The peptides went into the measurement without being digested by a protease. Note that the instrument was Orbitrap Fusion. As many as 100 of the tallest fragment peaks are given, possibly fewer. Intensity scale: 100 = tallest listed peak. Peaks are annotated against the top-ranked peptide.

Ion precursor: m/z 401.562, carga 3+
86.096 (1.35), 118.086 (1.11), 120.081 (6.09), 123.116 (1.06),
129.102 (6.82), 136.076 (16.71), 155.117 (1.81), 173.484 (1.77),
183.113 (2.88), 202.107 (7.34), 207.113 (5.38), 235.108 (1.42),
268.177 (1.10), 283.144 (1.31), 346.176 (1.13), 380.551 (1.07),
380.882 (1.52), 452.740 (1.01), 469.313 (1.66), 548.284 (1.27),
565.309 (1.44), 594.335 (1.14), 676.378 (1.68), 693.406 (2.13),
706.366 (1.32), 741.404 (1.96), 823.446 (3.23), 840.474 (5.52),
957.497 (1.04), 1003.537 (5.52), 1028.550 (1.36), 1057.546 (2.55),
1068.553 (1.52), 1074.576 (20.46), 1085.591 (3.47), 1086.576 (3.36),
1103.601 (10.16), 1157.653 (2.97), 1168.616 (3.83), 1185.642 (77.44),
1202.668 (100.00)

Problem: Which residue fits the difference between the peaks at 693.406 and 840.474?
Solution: Observed 147.068, residue mass 147.068, matched to phenylalanine (F).

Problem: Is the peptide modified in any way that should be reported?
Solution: No, nothing to report.

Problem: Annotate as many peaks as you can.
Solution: y1 118.086, imm. F 120.081, imm. Y 136.076, b2-NH3 183.113, b3-NH3 346.176, y4-NH3 548.284, y4 565.309, y5-NH3 676.378, y5 693.406, y6-NH3 823.446, y6 840.474, y7 1003.537, y8-NH3 1057.546, y8 1074.576, b8 1085.591, prec 1202.668

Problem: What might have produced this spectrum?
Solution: KAYFKRYQV (99%)

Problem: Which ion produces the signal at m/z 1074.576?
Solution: It is y8 at m/z 1074.576: the last 8 residues (AYFKRYQV), charge 1+.